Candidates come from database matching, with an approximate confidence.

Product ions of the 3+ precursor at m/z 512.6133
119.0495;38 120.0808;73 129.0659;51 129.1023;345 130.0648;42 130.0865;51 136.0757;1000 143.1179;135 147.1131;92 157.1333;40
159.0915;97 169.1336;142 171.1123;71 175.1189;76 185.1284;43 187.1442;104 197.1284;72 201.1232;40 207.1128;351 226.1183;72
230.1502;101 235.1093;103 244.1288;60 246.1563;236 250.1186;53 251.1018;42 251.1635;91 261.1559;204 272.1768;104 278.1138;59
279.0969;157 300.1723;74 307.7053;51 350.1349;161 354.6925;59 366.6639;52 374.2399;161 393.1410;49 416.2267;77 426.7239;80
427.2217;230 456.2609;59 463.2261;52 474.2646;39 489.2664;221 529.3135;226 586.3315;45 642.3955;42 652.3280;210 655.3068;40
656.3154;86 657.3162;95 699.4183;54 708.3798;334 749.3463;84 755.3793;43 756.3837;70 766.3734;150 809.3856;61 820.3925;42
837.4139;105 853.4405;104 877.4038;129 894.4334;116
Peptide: TKWILGANYDINK
Match confidence: 0.99
Calculated mass: 1534.8144 Da | Mass error: +2.4 ppm | Explained intensity: 57% | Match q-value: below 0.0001
Interpreted peaks:
119.0495;38[n/a] 120.0808;73[n/a] 129.0659;51[int. GA] 129.1023;345[y1-H2O] 130.0648;42[n/a] 130.0865;51[y1-NH3] 136.0757;1000[Y immonium] 143.1179;135[int. LG-CO] 147.1131;92[y1] 157.1333;40[n/a]
159.0915;97[W immonium] 169.1336;142[n/a] 171.1123;71[int. LG] 175.1189;76[n/a] 185.1284;43[n/a] 187.1442;104[n/a] 197.1284;72[n/a] 201.1232;40[n/a] 207.1128;351[n/a] 226.1183;72[n/a]
230.1502;101[b2] 235.1093;103[n/a] 244.1288;60[y2-NH3] 246.1563;236[n/a] 250.1186;53[int. NY-CO] 251.1018;42[int. YD-CO] 251.1635;91[n/a] 261.1559;204[y2] 272.1768;104[int. WI-CO] 278.1138;59[int. NY]
279.0969;157[int. YD] 300.1723;74[int. WI] 307.7053;51[n/a] 350.1349;161[n/a] 354.6925;59[n/a] 366.6639;52[n/a] 374.2399;161[y3] 393.1410;49[int. NYD] 416.2267;77[b3] 426.7239;80[n/a]
427.2217;230[n/a] 456.2609;59[n/a] 463.2261;52[n/a] 474.2646;39[n/a] 489.2664;221[y4] 529.3135;226[b4] 586.3315;45[n/a] 642.3955;42[b5] 652.3280;210[y5] 655.3068;40[n/a]
656.3154;86[n/a] 657.3162;95[n/a] 699.4183;54[b6] 708.3798;334[n/a] 749.3463;84[y6-NH3] 755.3793;43[n/a] 756.3837;70[n/a] 766.3734;150[y6] 809.3856;61[n/a] 820.3925;42[n/a]
837.4139;105[y7] 853.4405;104[n/a] 877.4038;129[y8-NH3] 894.4334;116[y8]

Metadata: The sample under study is from Maribacter sp. MAR_2009_72. Sample details: strain: MAR_2009_72 (DSM 29384); material: cells; medium: HaHa_100V with 0.3 g/L casamino acids; treatment: galactose; dose: 2 g/L; time: harvest at OD600 0.25. The protease used was trypsin. How were the spectra acquired? On Q Exactive HF, using HCD.